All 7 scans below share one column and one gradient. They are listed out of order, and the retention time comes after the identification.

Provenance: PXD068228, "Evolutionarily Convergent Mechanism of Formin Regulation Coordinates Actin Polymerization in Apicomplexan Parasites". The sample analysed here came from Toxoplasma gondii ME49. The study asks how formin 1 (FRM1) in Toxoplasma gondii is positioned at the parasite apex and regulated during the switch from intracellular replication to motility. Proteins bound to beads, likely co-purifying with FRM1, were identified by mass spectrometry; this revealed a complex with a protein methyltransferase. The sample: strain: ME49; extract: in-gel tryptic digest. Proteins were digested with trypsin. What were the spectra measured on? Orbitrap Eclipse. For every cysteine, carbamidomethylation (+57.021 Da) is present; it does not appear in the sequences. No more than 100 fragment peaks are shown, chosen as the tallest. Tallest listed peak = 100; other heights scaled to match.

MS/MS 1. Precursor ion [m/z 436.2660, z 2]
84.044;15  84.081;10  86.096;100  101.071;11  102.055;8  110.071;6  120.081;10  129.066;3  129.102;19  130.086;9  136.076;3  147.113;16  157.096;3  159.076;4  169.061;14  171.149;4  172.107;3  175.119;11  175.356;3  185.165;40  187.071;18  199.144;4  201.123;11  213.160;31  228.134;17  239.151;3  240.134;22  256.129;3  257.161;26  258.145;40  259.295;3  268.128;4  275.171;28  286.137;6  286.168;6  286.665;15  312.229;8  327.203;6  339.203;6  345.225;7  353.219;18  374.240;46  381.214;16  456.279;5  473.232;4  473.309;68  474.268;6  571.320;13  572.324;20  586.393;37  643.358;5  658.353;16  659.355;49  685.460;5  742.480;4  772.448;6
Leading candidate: EGVIVVQK
Estimated probability: 99%
Ions assigned: 84.044 (Imm-E-H2O); 84.081 (Imm-K-NH3); 86.096 (Imm-L/I); 101.071 (Imm-Q); 102.055 (a1); 129.102 (y1-H2O); 130.086 (y1-NH3); 147.113 (y1); 157.096 (internal GV); 159.076 (a2); 169.061 (b2-H2O); 171.149 (internal VV-CO); 185.165 (internal VI-CO); 187.071 (b2); 199.144 (internal VV); 213.160 (internal VI); 228.134 (internal VQ); 257.161 (y2-H2O); 258.145 (a3); 268.128 (b3-H2O); 275.171 (y2); 286.137 (b3); 312.229 (internal VIV); 327.203 (internal VVQ); 374.240 (y3); 381.214 (b4-H2O); 456.279 (y4-NH3); 473.309 (y4); 586.393 (y5); 685.460 (y6); 742.480 (y7)
Elution time: 25.6 minutes

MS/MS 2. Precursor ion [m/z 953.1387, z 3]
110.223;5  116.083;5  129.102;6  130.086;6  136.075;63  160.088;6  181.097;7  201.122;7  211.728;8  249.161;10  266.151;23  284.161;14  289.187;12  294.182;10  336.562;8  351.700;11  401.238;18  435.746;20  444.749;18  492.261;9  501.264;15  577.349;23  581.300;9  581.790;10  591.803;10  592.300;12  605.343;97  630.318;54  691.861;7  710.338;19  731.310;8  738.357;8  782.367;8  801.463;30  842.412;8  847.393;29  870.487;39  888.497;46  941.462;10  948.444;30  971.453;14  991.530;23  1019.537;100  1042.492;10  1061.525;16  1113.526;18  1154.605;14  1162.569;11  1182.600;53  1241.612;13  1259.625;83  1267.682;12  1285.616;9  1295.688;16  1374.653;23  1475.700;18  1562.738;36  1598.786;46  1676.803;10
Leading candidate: RATYIPVSMYLSTDPTLTHEYEAAK
Estimated probability: 99%
Ions assigned: 129.102 (y1-H2O); 130.086 (y1-NH3); 136.075 (Imm-Y); 201.122 (y2-NH3); 266.151 (internal PVS-H2O); 284.161 (internal PVS); 289.187 (y3); 351.700 (b6^2); 401.238 (b7^2); 435.746 (b8-H2O^2); 444.749 (b8^2); 492.261 (b4); 501.264 (b9-H2O^2); 577.349 (a5); 581.300 (y5); 581.790 (y10^2); 591.803 (b10^2); 592.300 (b10^2 13C); 605.343 (b5); 630.318 (y11^2); 691.861 (b12^2); 710.338 (y6); 738.357 (y13^2); 801.463 (b7); 847.393 (y7); 870.487 (b8-H2O); 888.497 (b8); 948.444 (y8); 1019.537 (b9); 1061.525 (y9); 1154.605 (a10); 1162.569 (y10); 1182.600 (b10); 1241.612 (y11-H2O); 1259.625 (y11); 1267.682 (a11); 1295.688 (b11); 1374.653 (y12); 1475.700 (y13); 1562.738 (y14); 1598.786 (b14)
Elution time: 80.7 minutes

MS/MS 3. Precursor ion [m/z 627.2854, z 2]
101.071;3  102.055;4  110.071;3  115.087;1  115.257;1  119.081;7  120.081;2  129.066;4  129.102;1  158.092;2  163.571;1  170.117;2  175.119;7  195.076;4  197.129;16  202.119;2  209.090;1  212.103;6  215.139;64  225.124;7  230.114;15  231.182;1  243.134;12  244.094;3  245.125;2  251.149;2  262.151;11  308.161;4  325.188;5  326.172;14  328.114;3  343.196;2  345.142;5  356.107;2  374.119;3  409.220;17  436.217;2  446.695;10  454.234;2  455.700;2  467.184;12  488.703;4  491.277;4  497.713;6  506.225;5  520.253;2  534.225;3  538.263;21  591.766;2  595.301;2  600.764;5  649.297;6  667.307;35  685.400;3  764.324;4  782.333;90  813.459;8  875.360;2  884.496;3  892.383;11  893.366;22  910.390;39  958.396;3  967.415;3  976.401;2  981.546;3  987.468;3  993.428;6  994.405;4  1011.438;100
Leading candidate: EITQDEEFSR
Estimated probability: 99%
Ions assigned: 101.071 (Imm-Q); 102.055 (a1); 120.081 (Imm-F); 158.092 (y1-NH3); 175.119 (y1); 202.119 (internal TQ-CO); 212.103 (internal TQ-H2O); 215.139 (a2); 225.124 (b2-H2O); 230.114 (internal TQ); 243.134 (b2); 244.094 (internal QD); 245.125 (y2-NH3); 262.151 (y2); 325.188 (internal ITQ-H2O); 326.172 (b3-H2O); 343.196 (internal ITQ); 345.142 (internal TQD); 356.107 (internal DEE-H2O); 374.119 (internal DEE); 409.220 (y3); 446.695 (y7-H2O^2); 454.234 (b4-H2O); 455.700 (y7^2); 497.713 (y8-NH3^2); 506.225 (y8^2); 520.253 (y4-H2O); 538.263 (y4); 649.297 (y5-H2O); 667.307 (y5); 764.324 (y6-H2O); 782.333 (y6); 892.383 (y7-H2O); 893.366 (y7-NH3); 910.390 (y7); 993.428 (y8-H2O); 994.405 (y8-NH3); 1011.438 (y8)
Elution time: 30.1 minutes

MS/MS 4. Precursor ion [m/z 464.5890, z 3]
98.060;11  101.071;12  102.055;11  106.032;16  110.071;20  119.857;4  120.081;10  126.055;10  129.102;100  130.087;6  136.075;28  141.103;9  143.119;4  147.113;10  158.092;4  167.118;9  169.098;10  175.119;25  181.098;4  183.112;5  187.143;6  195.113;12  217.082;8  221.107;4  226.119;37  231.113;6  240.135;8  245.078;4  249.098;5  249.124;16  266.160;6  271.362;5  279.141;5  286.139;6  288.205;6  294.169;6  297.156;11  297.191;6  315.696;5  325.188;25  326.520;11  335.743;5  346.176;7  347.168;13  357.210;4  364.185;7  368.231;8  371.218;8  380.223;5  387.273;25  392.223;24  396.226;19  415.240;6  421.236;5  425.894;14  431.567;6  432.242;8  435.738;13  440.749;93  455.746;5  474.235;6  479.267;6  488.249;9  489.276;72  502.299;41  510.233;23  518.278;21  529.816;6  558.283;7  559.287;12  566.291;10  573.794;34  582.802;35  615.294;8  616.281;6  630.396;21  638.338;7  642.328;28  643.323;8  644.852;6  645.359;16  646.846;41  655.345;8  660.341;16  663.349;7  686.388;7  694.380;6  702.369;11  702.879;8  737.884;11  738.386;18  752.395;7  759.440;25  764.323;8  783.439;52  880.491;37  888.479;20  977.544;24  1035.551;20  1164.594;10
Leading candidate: VKEFEEKDVIR
Estimated probability: 99%
Ions assigned: 102.055 (Imm-E); 120.081 (Imm-F); 158.092 (y1-NH3); 175.119 (y1); 288.205 (y2); 371.218 (y6-H2O^2); 380.223 (y6^2); 387.273 (y3); 431.567 (y10^3); 435.738 (y7-H2O^2); 502.299 (y4); 518.278 (y8^2); 573.794 (y9-H2O^2); 582.802 (y9^2); 630.396 (y5); 638.338 (y10-NH3^2); 646.846 (y10^2); 759.440 (y6); 888.479 (y7); 1035.551 (y8); 1164.594 (y9)
Elution time: 24.8 minutes

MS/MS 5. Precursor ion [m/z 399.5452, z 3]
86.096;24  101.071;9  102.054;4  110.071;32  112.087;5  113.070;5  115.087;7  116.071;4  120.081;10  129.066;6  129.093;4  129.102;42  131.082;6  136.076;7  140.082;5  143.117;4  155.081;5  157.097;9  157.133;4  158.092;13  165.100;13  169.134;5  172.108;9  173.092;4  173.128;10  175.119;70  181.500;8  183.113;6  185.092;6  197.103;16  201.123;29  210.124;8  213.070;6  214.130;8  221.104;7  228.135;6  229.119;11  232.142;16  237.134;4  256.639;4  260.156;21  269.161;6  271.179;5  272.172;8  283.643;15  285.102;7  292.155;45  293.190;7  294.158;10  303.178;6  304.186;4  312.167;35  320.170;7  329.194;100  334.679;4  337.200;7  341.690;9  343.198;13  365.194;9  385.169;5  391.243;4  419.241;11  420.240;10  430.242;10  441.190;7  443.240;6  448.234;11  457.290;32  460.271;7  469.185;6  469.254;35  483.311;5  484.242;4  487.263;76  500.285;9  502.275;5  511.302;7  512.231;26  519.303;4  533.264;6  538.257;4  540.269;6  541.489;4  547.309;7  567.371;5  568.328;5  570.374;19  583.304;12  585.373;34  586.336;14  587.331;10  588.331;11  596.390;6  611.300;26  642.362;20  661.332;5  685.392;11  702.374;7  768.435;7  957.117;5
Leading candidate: AGVHM[+15.9949]VVGTPGR
Estimated probability: 99%
Ions assigned: 101.071 (a2); 110.071 (Imm-H); 112.087 (Imm-R-NH3); 129.066 (b2); 129.102 (internal GV-CO); 155.081 (internal PG); 157.097 (internal GV); 158.092 (y1-NH3); 165.100 (y3^2); 175.119 (y1); 210.124 (b3-H2O); 214.130 (y2-H2O); 228.135 (b3); 232.142 (y2); 237.134 (internal VH); 285.102 (internal HM[+15.9949]); 294.158 (internal GVH); 312.167 (y3-NH3); 329.194 (y3); 337.200 (a4); 343.198 (y7^2); 365.194 (b4); 430.242 (y4); 441.190 (internal GVHM[+15.9949]); 448.234 (b5-CH4SO); 469.254 (y5-H2O); 487.263 (y5); 512.231 (b5); 568.328 (y6-H2O); 583.304 (a6); 586.336 (y6); 611.300 (b6); 685.392 (y7); 768.435 (y8-CH4SO)
Elution time: 16.1 minutes

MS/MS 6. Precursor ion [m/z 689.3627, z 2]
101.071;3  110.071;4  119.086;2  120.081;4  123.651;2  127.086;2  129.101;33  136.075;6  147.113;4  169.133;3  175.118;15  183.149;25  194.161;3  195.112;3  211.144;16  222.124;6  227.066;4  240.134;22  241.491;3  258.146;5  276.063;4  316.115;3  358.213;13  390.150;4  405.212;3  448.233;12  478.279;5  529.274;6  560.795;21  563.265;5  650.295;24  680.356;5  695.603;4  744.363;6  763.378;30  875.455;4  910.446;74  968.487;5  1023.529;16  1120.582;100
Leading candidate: EKPIFLSDICR
Estimated probability: 99%
Ions assigned: 120.081 (Imm-F); 175.118 (y1); 183.149 (internal PI-CO); 211.144 (internal PI); 240.134 (b2-H2O); 258.146 (b2); 358.213 (internal PIF); 448.233 (y3); 560.795 (y9^2); 563.265 (y4); 650.295 (y5); 680.356 (p-H2O^2); 763.378 (y6); 910.446 (y7); 1023.529 (y8); 1120.582 (y9)
Elution time: 60.8 minutes

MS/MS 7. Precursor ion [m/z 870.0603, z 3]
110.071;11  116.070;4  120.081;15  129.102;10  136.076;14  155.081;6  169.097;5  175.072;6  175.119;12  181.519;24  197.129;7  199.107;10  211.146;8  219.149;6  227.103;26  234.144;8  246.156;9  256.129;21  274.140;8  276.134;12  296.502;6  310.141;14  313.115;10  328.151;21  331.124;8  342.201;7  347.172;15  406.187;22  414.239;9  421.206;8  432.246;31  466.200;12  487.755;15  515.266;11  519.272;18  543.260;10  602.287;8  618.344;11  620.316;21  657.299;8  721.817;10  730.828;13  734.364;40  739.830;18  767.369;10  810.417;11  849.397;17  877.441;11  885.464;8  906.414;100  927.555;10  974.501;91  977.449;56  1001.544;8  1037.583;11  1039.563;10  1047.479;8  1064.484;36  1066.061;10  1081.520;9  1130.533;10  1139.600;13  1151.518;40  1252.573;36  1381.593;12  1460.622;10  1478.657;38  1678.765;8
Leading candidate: SSVFQAFYEAPETSSAGDNTLCAR
Estimated probability: 99%
Ions assigned: 120.081 (Imm-F); 136.076 (Imm-Y); 169.097 (internal AP); 175.072 (b2); 175.119 (y1); 199.107 (internal PE-CO); 227.103 (internal PE); 246.156 (y2); 256.129 (b3-H2O); 274.140 (b3); 276.134 (internal FQ); 310.141 (internal PET-H2O); 313.115 (internal DNT-H2O); 328.151 (internal PET); 331.124 (internal DNT); 347.172 (internal FQA); 406.187 (y3); 421.206 (b4); 519.272 (y4); 602.287 (b6-H2O); 620.316 (b6); 730.828 (y14-H2O^2); 734.364 (y6); 739.830 (y14^2); 767.369 (b7); 849.397 (y7); 906.414 (y8); 977.449 (y9); 1064.484 (y10); 1130.533 (b10); 1151.518 (y11); 1252.573 (y12); 1381.593 (y13); 1460.622 (y14-H2O); 1478.657 (y14); 1678.765 (y16)
Elution time: 85.7 minutes